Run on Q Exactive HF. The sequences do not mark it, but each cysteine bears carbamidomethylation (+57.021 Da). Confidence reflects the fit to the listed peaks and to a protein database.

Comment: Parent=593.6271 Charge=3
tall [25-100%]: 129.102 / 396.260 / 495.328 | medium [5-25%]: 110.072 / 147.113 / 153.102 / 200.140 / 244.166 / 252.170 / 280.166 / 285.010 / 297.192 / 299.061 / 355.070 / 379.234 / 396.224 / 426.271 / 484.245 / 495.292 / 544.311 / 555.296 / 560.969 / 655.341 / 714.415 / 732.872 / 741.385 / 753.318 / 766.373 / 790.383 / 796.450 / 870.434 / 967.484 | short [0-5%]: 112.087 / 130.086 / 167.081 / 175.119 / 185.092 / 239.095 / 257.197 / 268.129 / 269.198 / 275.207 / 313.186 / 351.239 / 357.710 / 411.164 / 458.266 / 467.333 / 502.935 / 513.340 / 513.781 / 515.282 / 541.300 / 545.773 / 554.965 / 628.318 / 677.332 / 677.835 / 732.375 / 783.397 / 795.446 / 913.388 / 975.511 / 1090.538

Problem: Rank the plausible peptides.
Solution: AKKKEEPSQNDIS(ph)PK
Estimated confidence: almost certain

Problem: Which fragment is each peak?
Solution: 129.102: y1-H2O, 130.086: y1-NH3, 147.113: y1, 200.140: b2, 244.166: y2, 313.186: y3-H3PO4, 357.710: b6++, 411.164: y3, 426.271: y4-H3PO4, 484.245: y9-H3PO4++, 513.781: b9++, 515.282: internal KKEE, 541.300: y5-H3PO4, 560.969: prec-H3PO4+++, 628.318: b11++, 655.341: y6-H3PO4, 677.332: y12-H3PO4++, 677.835: y12-H3PO4++ isotope, 714.415: b6, 741.385: y13-H3PO4++, 753.318: y6, 783.397: y7-H3PO4, 870.434: y8-H3PO4, 967.484: y9-H3PO4

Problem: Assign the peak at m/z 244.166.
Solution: Peak m/z 244.166 -> y2: the last 2 residues (PK), charge 1+.